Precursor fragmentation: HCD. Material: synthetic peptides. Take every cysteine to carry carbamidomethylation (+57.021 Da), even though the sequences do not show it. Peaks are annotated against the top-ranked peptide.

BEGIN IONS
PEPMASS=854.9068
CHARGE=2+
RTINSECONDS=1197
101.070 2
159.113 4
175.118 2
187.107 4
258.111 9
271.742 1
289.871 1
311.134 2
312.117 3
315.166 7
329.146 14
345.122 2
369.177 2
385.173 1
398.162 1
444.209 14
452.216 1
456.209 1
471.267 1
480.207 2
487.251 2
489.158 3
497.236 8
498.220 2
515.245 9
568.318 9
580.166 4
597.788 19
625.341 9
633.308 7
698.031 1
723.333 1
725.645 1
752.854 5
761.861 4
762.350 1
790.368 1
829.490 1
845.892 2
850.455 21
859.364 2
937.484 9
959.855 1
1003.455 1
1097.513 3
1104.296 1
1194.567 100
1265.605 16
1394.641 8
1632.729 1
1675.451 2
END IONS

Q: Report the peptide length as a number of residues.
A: Its length is 16 residues.

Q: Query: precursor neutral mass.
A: M = (m/z − 1.00728) × 2 = 1707.799 Da.

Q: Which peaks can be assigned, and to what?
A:
101.070: imm Q
159.113: a2
175.118: y1
187.107: b2
258.111: internal QE
311.134: internal QEA-18
315.166: b3
329.146: internal QEA
345.122: internal PCS
444.209: b4
471.267: y4
487.251: a5
497.236: b5-18
498.220: b5-17
515.245: b5
568.318: y5
597.788: y11^2
625.341: y6
633.308: y12^2
752.854: y14-18^2
761.861: y14^2
850.455: y8
859.364: b8
937.484: y9
1097.513: y10
1194.567: y11
1265.605: y12
1394.641: y13

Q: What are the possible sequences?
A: SVQEAPCSPQGPPAQR, firm